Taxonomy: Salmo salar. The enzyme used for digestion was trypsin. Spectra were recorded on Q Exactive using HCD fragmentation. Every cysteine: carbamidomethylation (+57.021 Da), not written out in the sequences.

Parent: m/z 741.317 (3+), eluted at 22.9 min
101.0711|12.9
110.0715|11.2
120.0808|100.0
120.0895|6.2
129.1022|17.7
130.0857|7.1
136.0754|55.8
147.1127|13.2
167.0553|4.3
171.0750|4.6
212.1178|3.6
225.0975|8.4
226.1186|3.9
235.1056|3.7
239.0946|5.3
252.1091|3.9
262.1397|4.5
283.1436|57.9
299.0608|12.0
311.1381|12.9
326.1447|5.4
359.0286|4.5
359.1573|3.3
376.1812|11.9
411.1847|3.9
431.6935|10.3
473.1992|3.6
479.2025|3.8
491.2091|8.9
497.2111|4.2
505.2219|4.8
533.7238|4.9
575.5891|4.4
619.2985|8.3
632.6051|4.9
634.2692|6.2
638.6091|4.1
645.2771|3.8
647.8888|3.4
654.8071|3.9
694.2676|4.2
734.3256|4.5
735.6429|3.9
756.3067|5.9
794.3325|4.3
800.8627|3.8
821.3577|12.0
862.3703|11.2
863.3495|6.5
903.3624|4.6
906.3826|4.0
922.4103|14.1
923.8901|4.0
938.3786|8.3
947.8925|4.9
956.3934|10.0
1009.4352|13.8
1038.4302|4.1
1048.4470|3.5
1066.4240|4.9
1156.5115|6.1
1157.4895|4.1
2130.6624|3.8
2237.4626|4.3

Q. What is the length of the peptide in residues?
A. Its length is 19 residues.

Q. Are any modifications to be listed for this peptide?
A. No.

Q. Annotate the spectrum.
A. 147.1127 -> y1+ +K, 262.1397 -> y2+ +D, 376.1812 -> y3+ +N, 491.2091 -> y4+ +D, 619.2985 -> y5+ +K, 734.3256 -> y6+ +D, 821.3577 -> y7+ +S, 411.1847 -> y7++, 922.4103 -> y8+ +T, 1009.4352 -> y9+ +S, 505.2219 -> y9++, 1156.5115 -> y10+ +F, 862.3703 -> y15++, 311.1381 -> b2+ +FY, 938.3786 -> b8+, 1066.4240 -> b9+ +Q, 533.7238 -> b9++, 923.8901 -> b16++, 1038.4302 -> b18++ +ND, 129.1022 -> y1-H2O+, 130.0857 -> y1-NH3+, 359.1573 -> y3-NH3+, 473.1992 -> y4-H2O+, 634.2692 -> y11-NH3++, 947.8925 -> y17-NH3++, 283.1436 -> a2+, 735.6429 -> prec-NH3+++, 225.0975 -> internal SH, 235.1056 -> internal FS, 252.1091 -> internal HN, 326.1447 -> internal TSH, 101.0711 -> imm(Q), 110.0715 -> imm(H), 120.0808 -> imm(F), 136.0754 -> imm(Y)

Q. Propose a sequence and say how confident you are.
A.
1. FYTSHNGMQFSTSDKDNDK, 99%

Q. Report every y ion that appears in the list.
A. y1, y2, y3, y4, y5, y6, y7, y8, y9, y10 and y15.

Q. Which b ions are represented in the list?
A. b2, b8, b9, b16 and b18.

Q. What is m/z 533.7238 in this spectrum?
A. For m/z 533.7238, the assignment is b9++: the first 9 residues (FYTSHNGMQ), charge 2+.

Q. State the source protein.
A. ribonuclease H (LOC106609923, A0ABM3F5J3), residues 365 to 383 (other genes whose proteins hold it: 1).